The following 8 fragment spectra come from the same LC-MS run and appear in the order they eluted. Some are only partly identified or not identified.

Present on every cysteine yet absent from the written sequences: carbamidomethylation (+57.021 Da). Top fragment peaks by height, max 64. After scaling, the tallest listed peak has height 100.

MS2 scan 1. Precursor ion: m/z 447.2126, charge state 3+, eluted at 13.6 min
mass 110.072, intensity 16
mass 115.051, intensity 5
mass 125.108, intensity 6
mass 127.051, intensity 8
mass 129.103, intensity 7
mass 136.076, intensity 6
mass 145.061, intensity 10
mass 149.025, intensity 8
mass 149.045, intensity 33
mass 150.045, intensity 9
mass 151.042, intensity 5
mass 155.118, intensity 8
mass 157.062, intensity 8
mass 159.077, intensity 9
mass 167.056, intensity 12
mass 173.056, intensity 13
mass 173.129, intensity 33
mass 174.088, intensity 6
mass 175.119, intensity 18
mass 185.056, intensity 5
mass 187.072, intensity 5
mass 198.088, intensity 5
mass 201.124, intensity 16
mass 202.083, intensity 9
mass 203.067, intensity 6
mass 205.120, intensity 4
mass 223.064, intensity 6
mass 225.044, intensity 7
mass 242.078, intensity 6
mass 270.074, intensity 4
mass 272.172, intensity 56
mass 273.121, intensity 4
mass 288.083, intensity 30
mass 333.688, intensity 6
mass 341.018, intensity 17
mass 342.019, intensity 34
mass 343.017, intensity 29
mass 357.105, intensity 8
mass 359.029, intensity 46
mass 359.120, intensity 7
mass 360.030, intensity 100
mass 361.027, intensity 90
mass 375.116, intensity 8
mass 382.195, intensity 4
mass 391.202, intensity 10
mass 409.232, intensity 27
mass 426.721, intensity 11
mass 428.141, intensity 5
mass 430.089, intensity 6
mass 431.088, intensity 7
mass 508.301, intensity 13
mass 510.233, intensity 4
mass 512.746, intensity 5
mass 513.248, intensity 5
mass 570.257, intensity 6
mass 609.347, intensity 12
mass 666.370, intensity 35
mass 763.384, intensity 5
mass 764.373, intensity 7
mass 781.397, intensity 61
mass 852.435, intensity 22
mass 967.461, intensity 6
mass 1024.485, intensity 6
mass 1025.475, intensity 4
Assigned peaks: none made
Peptide call: no reliable match
Neutral mass: 1338.616 Da

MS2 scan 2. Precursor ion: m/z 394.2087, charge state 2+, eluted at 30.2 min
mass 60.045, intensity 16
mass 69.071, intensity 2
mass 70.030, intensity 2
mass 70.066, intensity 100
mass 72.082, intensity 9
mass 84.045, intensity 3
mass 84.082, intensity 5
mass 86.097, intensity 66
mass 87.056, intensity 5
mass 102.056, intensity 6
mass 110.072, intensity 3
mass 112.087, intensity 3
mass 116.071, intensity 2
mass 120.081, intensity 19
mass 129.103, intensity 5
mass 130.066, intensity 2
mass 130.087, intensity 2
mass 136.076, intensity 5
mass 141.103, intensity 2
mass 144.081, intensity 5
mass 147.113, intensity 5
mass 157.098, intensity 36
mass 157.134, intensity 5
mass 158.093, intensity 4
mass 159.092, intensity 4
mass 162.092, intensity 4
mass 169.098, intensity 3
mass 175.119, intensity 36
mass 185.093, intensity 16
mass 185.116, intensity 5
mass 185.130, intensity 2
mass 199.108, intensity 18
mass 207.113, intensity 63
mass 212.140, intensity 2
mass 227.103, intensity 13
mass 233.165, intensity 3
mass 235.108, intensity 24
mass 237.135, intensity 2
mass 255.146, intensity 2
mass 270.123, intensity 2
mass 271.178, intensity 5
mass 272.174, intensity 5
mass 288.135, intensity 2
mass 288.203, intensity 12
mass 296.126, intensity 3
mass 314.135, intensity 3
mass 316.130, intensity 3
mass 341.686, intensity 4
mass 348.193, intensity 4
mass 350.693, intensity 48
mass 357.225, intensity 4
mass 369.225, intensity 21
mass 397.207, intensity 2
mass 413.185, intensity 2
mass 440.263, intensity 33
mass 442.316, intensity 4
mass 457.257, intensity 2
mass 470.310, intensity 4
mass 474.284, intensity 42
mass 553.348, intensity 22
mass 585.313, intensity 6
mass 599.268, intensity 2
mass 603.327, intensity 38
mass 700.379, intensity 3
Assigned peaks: [(175.119, "y1"), (272.174, "y2"), (603.327, "y5"), (700.379, "y6"), (350.693, "y6²⁺"), (185.093, "b2"), (158.093, "y1-NH3"), (255.146, "y2-NH3"), (585.313, "y5-H2O"), (341.686, "y6-H2O²⁺"), (60.045, "a1"), (157.098, "a2"), (316.130, "int. PSM"), (70.066, "P immonium"), (86.097, "L/I immonium"), (112.087, "R-NH3 immonium")]
Peptide call: SPSMIPR
Probability: 0.30
Alternatives: none
Neutral mass: 786.403 Da
Likely co-fragmented peptide: SFIAPPR/2 at m/z 394.23, with b2 235.108, b3 348.193, y3 369.225, y4 440.263, y5 553.348

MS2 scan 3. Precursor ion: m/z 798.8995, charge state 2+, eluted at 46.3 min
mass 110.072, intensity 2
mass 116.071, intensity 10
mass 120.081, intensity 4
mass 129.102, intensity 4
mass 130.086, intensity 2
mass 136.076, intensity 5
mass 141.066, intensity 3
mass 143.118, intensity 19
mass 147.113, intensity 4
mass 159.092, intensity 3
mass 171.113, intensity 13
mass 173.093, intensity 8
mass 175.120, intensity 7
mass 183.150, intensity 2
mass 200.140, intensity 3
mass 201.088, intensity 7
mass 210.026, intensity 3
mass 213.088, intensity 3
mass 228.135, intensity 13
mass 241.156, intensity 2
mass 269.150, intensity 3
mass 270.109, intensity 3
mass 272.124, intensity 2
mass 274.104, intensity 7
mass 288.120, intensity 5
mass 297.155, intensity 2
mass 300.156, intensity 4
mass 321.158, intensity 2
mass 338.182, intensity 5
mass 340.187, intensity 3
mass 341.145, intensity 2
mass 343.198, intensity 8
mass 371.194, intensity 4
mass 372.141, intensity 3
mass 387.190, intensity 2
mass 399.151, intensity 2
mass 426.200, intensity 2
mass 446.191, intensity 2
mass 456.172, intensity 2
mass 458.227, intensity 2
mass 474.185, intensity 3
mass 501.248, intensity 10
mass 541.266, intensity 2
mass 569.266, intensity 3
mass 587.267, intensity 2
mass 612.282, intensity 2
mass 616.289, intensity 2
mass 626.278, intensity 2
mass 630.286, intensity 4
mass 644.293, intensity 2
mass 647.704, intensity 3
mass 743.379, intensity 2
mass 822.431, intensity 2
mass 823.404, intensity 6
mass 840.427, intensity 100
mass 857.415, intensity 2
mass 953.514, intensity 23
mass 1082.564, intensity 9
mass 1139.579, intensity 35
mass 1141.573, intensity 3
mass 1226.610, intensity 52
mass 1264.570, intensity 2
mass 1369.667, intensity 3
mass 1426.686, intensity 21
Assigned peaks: none made
Peptide call: unassigned
Neutral mass: 1595.784 Da

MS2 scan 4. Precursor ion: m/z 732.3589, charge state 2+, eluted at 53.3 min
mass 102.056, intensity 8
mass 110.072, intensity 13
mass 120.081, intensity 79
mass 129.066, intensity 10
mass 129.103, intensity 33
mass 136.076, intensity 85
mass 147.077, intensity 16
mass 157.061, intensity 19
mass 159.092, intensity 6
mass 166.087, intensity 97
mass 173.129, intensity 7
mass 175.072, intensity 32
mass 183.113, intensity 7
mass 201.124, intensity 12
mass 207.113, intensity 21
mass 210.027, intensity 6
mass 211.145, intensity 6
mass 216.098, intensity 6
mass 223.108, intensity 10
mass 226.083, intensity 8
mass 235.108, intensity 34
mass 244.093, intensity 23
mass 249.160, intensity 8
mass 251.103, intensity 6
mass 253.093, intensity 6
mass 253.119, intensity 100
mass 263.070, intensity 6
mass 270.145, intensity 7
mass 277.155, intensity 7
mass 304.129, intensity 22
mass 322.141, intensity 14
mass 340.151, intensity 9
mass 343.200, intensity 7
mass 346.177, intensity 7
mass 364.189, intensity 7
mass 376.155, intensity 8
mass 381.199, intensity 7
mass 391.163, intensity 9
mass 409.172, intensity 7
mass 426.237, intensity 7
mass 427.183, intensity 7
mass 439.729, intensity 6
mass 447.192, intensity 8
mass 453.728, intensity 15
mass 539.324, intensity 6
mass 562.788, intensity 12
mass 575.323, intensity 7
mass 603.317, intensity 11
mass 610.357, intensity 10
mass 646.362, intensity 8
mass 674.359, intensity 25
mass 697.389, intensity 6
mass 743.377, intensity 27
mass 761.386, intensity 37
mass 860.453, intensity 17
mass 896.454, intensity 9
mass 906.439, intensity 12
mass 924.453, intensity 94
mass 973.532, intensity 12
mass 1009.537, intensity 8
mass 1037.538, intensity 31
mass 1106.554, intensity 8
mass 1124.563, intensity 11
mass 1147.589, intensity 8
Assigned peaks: none made
Peptide call: none found
Neutral mass: 1462.703 Da

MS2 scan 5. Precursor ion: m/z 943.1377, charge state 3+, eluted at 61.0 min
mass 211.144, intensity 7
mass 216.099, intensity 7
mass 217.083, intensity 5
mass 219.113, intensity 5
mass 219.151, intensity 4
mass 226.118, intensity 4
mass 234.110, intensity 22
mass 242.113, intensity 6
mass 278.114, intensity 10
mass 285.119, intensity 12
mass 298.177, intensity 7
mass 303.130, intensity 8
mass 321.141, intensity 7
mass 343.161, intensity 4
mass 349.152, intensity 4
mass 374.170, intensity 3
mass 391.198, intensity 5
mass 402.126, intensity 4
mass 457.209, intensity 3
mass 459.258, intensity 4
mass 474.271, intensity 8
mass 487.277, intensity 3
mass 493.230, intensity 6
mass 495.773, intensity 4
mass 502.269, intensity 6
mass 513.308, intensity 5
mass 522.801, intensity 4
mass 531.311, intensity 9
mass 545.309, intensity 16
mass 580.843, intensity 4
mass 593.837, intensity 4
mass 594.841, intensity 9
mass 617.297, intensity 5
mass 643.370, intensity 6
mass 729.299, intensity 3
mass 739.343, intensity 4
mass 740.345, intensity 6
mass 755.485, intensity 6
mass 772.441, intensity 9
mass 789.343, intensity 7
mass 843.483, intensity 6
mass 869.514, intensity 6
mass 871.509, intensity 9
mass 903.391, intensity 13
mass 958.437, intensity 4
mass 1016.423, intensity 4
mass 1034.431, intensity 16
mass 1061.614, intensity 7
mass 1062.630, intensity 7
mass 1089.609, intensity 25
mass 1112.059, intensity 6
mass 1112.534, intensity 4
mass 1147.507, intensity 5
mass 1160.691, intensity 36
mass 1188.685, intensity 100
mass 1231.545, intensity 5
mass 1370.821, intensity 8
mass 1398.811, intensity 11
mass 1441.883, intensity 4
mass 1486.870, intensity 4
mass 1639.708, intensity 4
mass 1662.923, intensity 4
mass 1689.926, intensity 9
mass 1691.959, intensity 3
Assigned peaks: none made
Peptide call: not identified
Neutral mass: 2826.391 Da

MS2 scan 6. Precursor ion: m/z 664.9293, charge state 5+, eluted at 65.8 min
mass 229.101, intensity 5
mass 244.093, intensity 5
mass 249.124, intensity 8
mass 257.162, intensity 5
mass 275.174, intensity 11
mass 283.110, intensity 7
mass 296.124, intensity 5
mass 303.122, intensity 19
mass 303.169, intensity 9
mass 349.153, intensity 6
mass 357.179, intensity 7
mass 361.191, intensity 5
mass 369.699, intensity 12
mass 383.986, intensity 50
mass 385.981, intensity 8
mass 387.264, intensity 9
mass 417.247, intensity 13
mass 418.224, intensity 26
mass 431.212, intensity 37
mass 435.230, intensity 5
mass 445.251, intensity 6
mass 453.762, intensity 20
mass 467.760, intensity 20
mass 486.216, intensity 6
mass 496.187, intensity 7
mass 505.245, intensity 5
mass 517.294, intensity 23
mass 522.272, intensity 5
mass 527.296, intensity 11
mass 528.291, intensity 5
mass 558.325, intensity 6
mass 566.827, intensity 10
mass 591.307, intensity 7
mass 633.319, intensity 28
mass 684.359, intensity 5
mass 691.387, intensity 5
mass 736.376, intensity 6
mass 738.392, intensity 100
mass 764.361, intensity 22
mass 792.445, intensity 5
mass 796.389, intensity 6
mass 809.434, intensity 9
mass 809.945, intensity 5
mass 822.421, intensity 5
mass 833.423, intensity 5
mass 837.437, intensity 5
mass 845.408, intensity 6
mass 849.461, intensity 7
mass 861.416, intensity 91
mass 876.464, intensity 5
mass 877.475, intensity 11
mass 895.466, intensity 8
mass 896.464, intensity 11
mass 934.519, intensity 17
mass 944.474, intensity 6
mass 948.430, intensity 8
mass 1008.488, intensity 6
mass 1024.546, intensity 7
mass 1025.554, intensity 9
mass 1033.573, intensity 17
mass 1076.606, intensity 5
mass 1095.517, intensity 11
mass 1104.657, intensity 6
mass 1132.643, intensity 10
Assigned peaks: [(275.174, "y2"), (417.247, "y4"), (633.319, "y6"), (764.361, "y7"), (861.416, "y8"), (431.212, "y8²⁺"), (1008.488, "y9"), (1095.517, "y10"), (527.296, "b5"), (738.392, "b7"), (369.699, "b7²⁺"), (418.224, "b8²⁺"), (934.519, "b9"), (467.760, "b9²⁺"), (1033.573, "b10"), (517.294, "b10²⁺"), (1132.643, "b11"), (566.827, "b11²⁺"), (809.434, "b15²⁺"), (257.162, "y2-H2O"), (361.191, "b7-NH3²⁺"), (558.325, "b11-NH3²⁺"), (1104.657, "a11"), (229.101, "int. PM"), (244.093, "int. EN"), (349.153, "int. YGQ"), (357.179, "int. LEN"), (496.187, "int. M[Oxidation]YGQ")]
Peptide call: AAIRDPNPVVVLENELM[Oxidation]YGQSFPMSEAAQK
Probability: 0.90
Alternatives: none
Error: -3.5 ppm
Intensity explained: 64%
Neutral mass: 3319.610 Da

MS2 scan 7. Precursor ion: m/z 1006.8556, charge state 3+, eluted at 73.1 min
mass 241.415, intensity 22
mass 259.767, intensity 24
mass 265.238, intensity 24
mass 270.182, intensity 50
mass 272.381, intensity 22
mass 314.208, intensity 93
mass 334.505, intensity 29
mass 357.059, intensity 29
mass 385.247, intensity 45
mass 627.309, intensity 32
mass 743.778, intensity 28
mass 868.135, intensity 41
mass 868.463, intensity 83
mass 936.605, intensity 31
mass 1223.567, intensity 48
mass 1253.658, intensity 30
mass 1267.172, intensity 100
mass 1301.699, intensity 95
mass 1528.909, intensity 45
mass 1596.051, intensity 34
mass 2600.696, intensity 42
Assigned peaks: none made
Peptide call: none found
Neutral mass: 3017.545 Da

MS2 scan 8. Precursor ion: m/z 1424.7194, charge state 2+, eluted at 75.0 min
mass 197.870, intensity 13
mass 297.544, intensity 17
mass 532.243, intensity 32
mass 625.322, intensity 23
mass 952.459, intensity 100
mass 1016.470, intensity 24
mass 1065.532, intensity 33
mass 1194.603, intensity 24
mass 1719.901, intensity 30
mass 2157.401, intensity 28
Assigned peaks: [(625.322, "y5"), (952.459, "y8"), (1065.532, "y9"), (1719.901, "y15"), (1016.470, "b10"), (532.243, "int. PTFAD")]
Peptide call: DVPTFADAQAIADQVIQLPTEYTDVK
Probability: 0.60
Alternatives: none
Neutral mass: 2847.424 Da

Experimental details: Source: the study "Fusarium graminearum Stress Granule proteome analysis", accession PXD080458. Origin (species): Fusarium graminearum. The study characterises heat shock-induced stress granule-like structures in the wheat pathogen Fusarium graminearum, using purification followed by RNA-seq and proteomics. Proteins in the stress granule-enriched fraction were compared with whole-cell lysate under heat shock to find putative stress granule components, such as the mRNA export factor FgYra1. Sample conditions: extract: stress granule-enriched fraction. Peptides were generated by digestion with trypsin. The instrument used was Q Exactive.